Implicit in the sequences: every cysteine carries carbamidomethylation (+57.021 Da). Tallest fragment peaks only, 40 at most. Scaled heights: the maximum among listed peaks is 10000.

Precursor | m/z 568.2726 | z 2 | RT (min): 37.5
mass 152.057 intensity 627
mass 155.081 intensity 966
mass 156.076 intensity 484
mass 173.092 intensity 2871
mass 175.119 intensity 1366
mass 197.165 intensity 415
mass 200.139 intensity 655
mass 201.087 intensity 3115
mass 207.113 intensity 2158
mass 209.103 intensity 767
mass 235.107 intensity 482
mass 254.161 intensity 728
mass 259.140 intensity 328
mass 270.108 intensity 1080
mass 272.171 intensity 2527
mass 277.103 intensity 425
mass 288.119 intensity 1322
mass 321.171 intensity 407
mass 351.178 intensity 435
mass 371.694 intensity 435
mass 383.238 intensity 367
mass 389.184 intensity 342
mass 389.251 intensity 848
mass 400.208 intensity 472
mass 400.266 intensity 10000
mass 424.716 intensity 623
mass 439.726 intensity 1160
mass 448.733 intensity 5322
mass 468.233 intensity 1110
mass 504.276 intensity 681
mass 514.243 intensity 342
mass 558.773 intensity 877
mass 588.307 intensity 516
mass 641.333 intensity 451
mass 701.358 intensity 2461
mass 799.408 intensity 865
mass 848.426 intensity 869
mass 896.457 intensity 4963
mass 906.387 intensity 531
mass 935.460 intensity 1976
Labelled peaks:
- y3 +PRK, 400.27
- y6 +GED, 701.36
- y6 2+, 351.18
- y7 +F, 848.43
- y7 2+, 424.72
- y8 +S, 935.46
- y8 2+, 468.23
- b2 +AE, 201.09
- b3 +S, 288.12
- y3-NH3, 383.24
- b3-H2O, 270.11
- a2, 173.09
- internal-SF-CO, 207.11
- internal-SF, 235.11
- internal-PR, 254.16
Possible peptides: {"AESFGEDPRK": 0.90}
PTMs: none
Formula: C48H74N14O18
Theoretical neutral mass: 1134.5306 Da
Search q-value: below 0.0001
Taxon: Ruegeria pomeroyi
Measured neutral mass: 1134.531 Da

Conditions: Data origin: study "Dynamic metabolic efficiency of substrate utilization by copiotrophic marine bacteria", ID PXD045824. Organisms in this study: Alteromonas macleodii and Ruegeria pomeroyi DSS-3. The sample: strain: DSS-3; material: cells; medium: glucose + acetate. enzyme=trypsin. The instrument in this experiment was Orbitrap Fusion.